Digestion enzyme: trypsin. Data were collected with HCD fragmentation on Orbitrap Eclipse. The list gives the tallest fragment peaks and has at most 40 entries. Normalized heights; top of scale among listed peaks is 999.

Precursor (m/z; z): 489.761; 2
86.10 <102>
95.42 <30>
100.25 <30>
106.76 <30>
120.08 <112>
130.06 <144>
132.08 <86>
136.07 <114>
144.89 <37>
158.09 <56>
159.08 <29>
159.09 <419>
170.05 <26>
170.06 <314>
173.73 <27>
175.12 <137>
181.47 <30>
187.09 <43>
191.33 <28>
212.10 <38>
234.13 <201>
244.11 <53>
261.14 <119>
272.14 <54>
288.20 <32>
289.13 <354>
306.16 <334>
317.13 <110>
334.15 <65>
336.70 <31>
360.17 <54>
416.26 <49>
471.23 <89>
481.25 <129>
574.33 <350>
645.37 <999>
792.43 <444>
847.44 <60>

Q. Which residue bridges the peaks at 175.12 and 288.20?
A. Spacing 113.08 -> leucine or isoleucine (L/I), residue mass 113.08.

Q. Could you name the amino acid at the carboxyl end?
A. R, arginine.

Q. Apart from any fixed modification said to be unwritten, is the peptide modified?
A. No, there is none to report.

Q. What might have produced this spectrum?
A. WFAGTQIR
Probability: 0.99
Alternative assignments: none close

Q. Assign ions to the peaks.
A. 86.10 = L/I immonium; 120.08 = F immonium; 158.09 = y1-NH3; 159.08 = int. GT; 159.09 = W immonium; 175.12 = y1; 288.20 = y2; 306.16 = a2; 334.15 = b2; 416.26 = y3; 481.25 = parent-NH3++; 574.33 = y5; 645.37 = y6; 792.43 = y7

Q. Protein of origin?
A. Xanthine dehydrogenase 1 (XDH1, Q8GUQ8), residues 364 to 371; the same sequence is also encoded elsewhere (other genes: 8).

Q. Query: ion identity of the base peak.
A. mz=645.37; ion=y6; description=the last 6 residues (AGTQIR), charge 1+

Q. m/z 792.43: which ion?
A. The ion observed at m/z 792.43 is y7. It represents the last 7 residues (FAGTQIR), charge 1+.

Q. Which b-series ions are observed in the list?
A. b2.